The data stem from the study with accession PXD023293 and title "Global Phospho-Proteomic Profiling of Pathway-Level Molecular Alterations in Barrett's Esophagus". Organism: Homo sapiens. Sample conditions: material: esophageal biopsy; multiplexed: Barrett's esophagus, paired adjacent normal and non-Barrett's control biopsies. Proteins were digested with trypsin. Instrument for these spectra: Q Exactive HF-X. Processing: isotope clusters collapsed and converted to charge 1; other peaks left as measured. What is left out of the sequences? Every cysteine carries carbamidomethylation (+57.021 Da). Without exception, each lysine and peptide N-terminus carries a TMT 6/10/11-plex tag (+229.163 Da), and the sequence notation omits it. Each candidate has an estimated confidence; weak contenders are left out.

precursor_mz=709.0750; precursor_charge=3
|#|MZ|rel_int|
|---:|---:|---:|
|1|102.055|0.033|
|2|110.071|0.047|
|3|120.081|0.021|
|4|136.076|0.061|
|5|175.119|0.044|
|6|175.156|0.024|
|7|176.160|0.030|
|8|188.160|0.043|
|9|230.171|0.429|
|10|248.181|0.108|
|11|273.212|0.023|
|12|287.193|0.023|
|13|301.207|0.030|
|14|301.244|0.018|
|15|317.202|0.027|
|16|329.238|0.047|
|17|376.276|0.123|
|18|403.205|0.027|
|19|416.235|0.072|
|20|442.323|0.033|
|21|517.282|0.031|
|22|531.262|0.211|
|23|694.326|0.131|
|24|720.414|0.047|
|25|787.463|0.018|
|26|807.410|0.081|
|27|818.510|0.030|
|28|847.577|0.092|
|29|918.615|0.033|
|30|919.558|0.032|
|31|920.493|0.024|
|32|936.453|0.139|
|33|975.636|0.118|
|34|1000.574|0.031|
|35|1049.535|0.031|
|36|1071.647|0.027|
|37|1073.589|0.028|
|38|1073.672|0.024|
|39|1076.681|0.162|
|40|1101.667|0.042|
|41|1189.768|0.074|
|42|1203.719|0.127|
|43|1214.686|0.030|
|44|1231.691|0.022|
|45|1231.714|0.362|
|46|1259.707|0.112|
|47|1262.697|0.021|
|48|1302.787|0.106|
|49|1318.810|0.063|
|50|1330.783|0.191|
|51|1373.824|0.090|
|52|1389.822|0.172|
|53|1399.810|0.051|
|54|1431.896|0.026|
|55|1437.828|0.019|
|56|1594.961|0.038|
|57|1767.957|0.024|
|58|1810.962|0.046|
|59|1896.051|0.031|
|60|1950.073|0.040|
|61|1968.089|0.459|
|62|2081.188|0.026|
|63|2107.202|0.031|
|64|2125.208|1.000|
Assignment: ADDYIEITGAGGKK (prob. 99%)
Chemical formula: C86[13C]12H160N19[15N]3O29 | Calculated mass: 2124.2035 Da | Precursor error: -0.2 ppm | Cleavages seen: 11 of 13 | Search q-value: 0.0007 | Protein: Deoxynucleoside triphosphate triphosphohydrolase SAMHD1 (SAMHD1, Q9Y3Z3) | Observed mass: 2124.203 Da
Peak annotations: y1 at 376.276, y4 at 847.577, y5 at 918.615, y6 at 975.636, y7 at 1076.681, y8 at 1189.768, y9 at 1318.810, y10 at 1431.896, y11 at 1594.961, b1 at 301.207, b2 at 416.235, b3 at 531.262, b4 at 694.326, b5 at 807.410, b6 at 936.453, b7 at 1049.535, a1 at 273.212, p at 2125.208, imm E at 102.055, imm Y at 136.076, tag ion at 230.171